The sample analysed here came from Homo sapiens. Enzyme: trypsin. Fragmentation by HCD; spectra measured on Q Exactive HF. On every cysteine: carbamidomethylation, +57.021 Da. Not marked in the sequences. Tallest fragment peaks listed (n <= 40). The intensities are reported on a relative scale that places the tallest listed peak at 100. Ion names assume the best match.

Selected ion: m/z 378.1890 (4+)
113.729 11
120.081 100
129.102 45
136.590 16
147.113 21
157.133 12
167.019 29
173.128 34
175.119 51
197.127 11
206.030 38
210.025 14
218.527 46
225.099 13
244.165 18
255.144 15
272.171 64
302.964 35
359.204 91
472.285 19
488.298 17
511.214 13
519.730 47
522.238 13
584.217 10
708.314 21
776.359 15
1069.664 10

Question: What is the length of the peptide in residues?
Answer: Residues: 13.

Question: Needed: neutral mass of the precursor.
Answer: In daltons, 1508.727, from (m/z − 1.00728) × 4.

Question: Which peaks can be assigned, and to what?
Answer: 175.12 [y1 +R], 272.17 [y2 +P], 136.59 [y2^2], 359.20 [y3 +S], 472.29 [y4 +I], 129.10 [b2^2 +KK], 776.36 [b7], 519.73 [b9^2 +FD], 255.14 [y2-17], 511.21 [b9-17^2], 120.08 [immonium F]

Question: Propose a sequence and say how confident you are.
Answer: KKMGSDEFDISPR
Reliability: very high, 99%
Competing matches: none close

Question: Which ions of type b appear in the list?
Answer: b2, b7 and b9.